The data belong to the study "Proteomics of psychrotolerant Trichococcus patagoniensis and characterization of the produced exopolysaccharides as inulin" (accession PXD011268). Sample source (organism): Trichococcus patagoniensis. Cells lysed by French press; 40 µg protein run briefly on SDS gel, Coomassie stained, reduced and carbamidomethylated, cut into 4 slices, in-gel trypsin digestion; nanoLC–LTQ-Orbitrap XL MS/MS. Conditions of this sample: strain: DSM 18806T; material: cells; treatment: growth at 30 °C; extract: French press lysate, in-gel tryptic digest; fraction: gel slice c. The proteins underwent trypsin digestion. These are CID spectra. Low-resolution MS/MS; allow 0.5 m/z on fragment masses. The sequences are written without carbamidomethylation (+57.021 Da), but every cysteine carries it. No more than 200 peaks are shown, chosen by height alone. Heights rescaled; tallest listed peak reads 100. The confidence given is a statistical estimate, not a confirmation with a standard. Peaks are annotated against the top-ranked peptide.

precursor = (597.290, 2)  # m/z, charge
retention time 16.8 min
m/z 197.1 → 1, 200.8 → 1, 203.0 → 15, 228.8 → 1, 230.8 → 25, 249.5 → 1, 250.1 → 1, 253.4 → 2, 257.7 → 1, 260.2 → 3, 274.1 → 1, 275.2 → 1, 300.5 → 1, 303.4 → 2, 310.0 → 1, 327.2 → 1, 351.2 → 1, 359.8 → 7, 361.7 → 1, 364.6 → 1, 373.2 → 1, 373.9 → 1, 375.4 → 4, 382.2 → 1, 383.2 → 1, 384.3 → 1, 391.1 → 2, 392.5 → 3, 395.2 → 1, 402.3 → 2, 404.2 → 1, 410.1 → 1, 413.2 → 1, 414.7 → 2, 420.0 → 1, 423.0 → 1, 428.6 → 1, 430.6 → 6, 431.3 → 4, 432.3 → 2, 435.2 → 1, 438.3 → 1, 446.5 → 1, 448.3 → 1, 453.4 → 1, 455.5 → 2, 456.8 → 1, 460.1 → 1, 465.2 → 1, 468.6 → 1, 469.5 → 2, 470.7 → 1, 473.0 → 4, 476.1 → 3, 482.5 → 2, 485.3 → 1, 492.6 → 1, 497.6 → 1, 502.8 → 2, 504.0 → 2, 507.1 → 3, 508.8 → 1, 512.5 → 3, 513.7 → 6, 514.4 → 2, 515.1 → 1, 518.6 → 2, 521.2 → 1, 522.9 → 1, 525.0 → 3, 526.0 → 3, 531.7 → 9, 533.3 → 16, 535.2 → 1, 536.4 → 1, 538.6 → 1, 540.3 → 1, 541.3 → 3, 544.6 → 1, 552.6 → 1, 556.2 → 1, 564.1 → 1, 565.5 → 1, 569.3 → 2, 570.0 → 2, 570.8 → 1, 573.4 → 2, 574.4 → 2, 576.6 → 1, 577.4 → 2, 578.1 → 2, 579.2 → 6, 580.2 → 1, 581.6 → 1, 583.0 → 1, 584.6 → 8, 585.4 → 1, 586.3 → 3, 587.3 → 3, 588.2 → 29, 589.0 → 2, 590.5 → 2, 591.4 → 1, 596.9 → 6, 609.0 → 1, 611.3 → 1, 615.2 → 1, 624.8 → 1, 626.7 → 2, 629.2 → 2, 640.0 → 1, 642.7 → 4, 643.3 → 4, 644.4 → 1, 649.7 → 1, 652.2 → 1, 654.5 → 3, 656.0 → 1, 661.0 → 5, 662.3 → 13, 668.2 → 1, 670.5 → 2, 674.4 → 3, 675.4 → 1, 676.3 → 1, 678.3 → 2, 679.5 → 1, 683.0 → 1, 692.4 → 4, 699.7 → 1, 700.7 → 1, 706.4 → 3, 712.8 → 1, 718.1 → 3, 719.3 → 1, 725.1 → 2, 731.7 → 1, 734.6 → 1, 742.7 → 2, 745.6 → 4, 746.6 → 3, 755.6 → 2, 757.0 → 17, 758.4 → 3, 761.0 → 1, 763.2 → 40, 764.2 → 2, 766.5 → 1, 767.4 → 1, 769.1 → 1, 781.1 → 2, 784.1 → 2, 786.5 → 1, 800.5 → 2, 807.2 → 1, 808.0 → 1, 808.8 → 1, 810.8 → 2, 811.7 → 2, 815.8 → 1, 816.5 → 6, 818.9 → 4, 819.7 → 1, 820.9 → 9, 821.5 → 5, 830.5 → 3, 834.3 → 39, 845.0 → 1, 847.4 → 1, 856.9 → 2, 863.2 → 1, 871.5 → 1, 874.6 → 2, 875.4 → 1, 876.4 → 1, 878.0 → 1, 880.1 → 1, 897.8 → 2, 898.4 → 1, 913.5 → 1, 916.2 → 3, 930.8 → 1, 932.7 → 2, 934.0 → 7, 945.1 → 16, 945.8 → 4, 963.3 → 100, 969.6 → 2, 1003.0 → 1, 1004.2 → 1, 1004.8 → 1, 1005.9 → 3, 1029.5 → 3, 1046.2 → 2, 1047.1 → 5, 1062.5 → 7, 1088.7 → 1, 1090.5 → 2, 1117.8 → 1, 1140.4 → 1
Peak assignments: {"963.3": "y_9", "763.2": "y_7", "834.3": "y_8", "588.2": "parent-H2O++", "230.8": "b_2", "945.1": "y_9-H2O", "533.3": "y_5", "203.0": "a_2", "662.3": "y_6", "531.7": "y_10++", "1062.5": "y_10", "661.0": "b_6", "260.2": "y_2", "718.1": "b_7", "916.2": "b_9-H2O", "476.1": "y_4", "764.2": "y_7 isotope"}
Peptide matches:
- MVEATEGTDLK (confidence 99%)
Modifications: none
Matched intensity: 49%
Protein's organism: Trichococcus patagoniensis